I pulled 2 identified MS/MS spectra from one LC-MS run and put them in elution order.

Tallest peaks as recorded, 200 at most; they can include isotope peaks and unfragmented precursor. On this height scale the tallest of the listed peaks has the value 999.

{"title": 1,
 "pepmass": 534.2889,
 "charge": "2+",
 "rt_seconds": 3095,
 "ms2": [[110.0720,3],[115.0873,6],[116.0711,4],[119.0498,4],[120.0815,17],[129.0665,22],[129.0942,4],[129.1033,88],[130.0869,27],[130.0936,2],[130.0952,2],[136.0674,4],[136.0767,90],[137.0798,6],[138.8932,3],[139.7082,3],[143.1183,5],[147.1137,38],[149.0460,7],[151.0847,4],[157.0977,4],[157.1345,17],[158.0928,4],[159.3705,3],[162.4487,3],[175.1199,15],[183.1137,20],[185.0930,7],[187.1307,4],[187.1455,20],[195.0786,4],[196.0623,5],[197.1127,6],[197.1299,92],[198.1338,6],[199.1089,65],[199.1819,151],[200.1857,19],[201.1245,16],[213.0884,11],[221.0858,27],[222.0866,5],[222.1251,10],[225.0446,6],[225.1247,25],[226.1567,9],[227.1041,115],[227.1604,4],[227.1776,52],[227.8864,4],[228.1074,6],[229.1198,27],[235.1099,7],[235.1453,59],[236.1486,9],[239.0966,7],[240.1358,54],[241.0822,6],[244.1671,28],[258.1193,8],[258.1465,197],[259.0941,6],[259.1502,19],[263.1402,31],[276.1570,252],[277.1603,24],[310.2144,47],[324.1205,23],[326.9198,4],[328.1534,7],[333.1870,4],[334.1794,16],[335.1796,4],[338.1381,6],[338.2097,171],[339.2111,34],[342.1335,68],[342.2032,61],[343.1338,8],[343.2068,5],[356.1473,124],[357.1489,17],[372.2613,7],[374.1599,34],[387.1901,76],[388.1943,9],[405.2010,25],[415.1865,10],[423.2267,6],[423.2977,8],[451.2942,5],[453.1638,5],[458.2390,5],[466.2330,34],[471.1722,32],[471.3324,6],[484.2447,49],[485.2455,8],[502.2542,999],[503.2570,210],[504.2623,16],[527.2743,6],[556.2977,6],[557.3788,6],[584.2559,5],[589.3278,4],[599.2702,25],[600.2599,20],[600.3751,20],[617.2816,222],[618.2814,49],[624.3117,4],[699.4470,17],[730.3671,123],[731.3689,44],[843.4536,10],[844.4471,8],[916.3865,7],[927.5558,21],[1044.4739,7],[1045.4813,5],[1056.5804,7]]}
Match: [Gln->pyro-Glu]-QILLDPEEK 99%
Formula: C48H78N10O17
Calculated mass: 1066.5546 Da
Matched intensity: 82%
Bond coverage: 7 of 8
Peak labels: [(502.2542, "y4"), (276.1570, "y2"), (617.2816, "y5"), (503.2570, "y4 iso1"), (258.1465, "y2-H2O"), (338.2097, "b3"), (199.1819, "int(IL-CO)"), (356.1473, "int(PEE)"), (730.3671, "y6"), (227.1041, "int(PE)"), (197.1299, "a2"), (129.1033, "y1-H2O"), (387.1901, "y3-H2O"), (342.1335, "int(DPE)"), (199.1089, "int(PE-CO)"), (342.2032, "int(LLD)"), (227.1776, "int(IL)"), (484.2447, "y4-H2O"), (618.2814, "y5 iso1"), (310.2144, "a3"), (731.3689, "y6 iso1"), (147.1137, "y1"), (339.2111, "b3 iso1"), (471.1722, "int(DPEE)"), (229.1198, "int(LD)"), (130.0869, "y1-NH3"), (599.2702, "y5-H2O"), (405.2010, "y3"), (225.1247, "b2"), (277.1603, "y2 iso1"), (324.1205, "int(DPE-H2O)"), (600.2599, "y5-NH3"), (200.1857, "int(IL-CO) iso1"), (259.1502, "y2-H2O iso1"), (357.1489, "int(PEE) iso1"), (504.2623, "y4 iso2"), (201.1245, "int(LD-CO)"), (213.0884, "int(DP)"), (843.4536, "y7"), (388.1943, "y3-H2O iso1"), (423.2977, "a4"), (485.2455, "y4-H2O iso1"), (343.1338, "int(DPE) iso1"), (185.0930, "int(DP-CO)"), (241.0822, "int(EE-H2O)"), (338.1381, "int(PEE-H2O)"), (198.1338, "a2 iso1"), (259.0941, "int(EE)"), (343.2068, "int(LLD) iso1"), (451.2942, "b4")]

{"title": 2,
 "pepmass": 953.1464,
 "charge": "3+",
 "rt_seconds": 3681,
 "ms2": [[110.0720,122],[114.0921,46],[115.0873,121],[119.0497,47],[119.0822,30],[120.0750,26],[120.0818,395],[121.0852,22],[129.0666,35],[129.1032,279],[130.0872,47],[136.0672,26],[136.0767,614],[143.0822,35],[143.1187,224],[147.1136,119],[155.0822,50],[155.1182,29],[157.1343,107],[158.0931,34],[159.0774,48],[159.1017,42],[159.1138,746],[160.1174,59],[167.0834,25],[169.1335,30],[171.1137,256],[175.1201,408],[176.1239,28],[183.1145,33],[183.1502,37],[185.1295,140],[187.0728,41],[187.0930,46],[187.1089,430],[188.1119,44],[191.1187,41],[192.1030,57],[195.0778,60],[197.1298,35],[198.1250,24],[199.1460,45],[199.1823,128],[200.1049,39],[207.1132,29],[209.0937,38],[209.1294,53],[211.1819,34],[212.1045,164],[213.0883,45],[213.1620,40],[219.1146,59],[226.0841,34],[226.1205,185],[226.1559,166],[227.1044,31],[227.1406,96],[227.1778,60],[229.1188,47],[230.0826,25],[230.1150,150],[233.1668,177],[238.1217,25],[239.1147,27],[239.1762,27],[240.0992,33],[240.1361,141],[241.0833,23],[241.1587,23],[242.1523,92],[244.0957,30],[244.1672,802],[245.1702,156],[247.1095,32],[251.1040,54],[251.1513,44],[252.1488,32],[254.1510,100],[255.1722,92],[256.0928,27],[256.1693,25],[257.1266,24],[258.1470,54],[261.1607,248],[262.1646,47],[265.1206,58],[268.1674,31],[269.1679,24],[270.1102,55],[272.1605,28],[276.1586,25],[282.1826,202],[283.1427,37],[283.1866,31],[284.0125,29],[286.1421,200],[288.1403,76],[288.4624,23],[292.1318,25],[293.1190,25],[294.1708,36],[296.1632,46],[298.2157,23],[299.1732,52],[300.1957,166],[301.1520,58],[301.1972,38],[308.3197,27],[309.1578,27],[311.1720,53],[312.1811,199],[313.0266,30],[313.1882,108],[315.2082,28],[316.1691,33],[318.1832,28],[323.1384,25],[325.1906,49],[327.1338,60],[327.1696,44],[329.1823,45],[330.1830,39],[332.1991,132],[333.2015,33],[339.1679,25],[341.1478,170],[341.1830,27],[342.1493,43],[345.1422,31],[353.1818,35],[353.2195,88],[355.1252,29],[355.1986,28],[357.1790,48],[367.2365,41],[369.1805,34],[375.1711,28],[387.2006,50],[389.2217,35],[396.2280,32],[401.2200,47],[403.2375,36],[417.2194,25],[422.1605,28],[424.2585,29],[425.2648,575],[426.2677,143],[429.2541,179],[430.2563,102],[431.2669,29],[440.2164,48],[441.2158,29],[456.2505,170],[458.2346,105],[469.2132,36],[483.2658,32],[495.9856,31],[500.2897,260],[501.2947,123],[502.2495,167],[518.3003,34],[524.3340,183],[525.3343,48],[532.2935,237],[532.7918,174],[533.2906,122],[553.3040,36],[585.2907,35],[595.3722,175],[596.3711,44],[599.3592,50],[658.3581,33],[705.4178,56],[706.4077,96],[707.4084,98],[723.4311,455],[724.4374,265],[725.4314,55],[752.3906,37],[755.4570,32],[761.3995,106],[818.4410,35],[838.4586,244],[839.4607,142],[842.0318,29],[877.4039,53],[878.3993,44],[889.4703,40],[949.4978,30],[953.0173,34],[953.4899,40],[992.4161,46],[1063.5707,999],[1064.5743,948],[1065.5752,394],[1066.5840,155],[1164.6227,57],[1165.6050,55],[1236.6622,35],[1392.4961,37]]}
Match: [Acetyl]-DYGGALAAYTQALGLDATPQDQAVLHR 90%
Formula: C125H193N35O42
Calculated mass: 2856.4042 Da
Matched intensity: 40%
Bond coverage: 9 of 26
Peak labels: [(1063.5707, "y9"), (1064.5743, "y9 iso1"), (136.0767, "imm. Y"), (425.2648, "y3"), (723.4311, "y6"), (175.1201, "y1"), (1065.5752, "y9 iso2"), (724.4374, "y6 iso1"), (838.4586, "y7"), (532.2935, "y9++"), (286.1421, "int(GLD)"), (312.1811, "y2"), (524.3340, "y4"), (595.3722, "y5"), (532.7918, "y9++ iso1"), (341.1478, "int(PQD)"), (1066.5840, "y9 iso3"), (426.2677, "y3 iso1"), (839.4607, "y7 iso1"), (533.2906, "y9++ iso2"), (110.0720, "imm. H"), (313.1882, "int(QAL)"), (706.4077, "y6-NH3"), (242.1523, "int(GAL)"), (301.1520, "int(TQA)"), (1164.6227, "y10"), (299.1732, "int(QAV)"), (357.1790, "int(GLDA)"), (525.3343, "y4 iso1"), (327.1696, "int(TPQ)"), (596.3711, "y5 iso1"), (342.1493, "int(PQD) iso1"), (283.1427, "int(TQA-H2O)"), (752.3906, "y14-NH3++"), (294.1708, "y2-H2O"), (158.0931, "y1-NH3"), (949.4978, "y8-NH3"), (176.1239, "y1 iso1"), (309.1578, "int(TPQ-H2O)"), (293.1190, "a2"), (256.1693, "int(ALA)")]

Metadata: Sampled organism(s): Homo sapiens. Which fragmentation method? HCD.